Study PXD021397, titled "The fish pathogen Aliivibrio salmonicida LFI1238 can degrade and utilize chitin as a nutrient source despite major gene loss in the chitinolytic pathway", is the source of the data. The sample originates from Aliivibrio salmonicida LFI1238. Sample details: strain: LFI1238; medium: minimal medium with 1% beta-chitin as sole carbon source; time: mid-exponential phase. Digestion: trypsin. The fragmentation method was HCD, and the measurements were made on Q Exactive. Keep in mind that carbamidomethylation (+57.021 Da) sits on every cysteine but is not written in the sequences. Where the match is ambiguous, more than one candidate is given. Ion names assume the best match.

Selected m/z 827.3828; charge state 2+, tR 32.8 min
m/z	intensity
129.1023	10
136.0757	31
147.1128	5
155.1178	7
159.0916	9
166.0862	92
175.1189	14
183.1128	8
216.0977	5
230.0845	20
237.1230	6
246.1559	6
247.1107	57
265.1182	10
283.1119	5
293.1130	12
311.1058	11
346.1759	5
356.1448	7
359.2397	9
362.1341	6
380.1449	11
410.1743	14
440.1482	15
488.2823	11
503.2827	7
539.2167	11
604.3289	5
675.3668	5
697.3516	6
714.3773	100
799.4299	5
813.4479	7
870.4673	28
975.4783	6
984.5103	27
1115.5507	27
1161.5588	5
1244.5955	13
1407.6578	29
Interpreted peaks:
* 136.0757 = imm(Y)
* 175.1189 = y1+
* 183.1128 = b2-CH4SO+
* 246.1559 = y2+
* 247.1107 = b2+
* 265.1182 = YE-CO internal
* 283.1119 = M(+15.99)Y-CO internal
* 293.1130 = YE internal
* 311.1058 = M(+15.99)Y internal
* 346.1759 = b3-CH4SO+
* 356.1448 = PEE internal
* 359.2397 = y3+
* 410.1743 = b3+
* 440.1482 = M(+15.99)YE internal
* 488.2823 = y4+
* 539.2167 = b4+
* 697.3516 = y6-NH3+
* 714.3773 = y6+
* 813.4479 = y7+
* 870.4673 = y8+
* 984.5103 = y9+
* 1115.5507 = y10+
* 1244.5955 = y11+
* 1407.6578 = y12+
First choice: VM(+15.99)YEMNGVPEELAR
Posterior probability: 0.99
Formula: C70H112N18O24S2 | Precursor mass error: -1.7 ppm | Matched intensity: 69% | Cleavages seen: 11 of 13 | Precursor neutral mass: 1652.751 Da | Residues the ladder does not order: V1-M2, P9-E10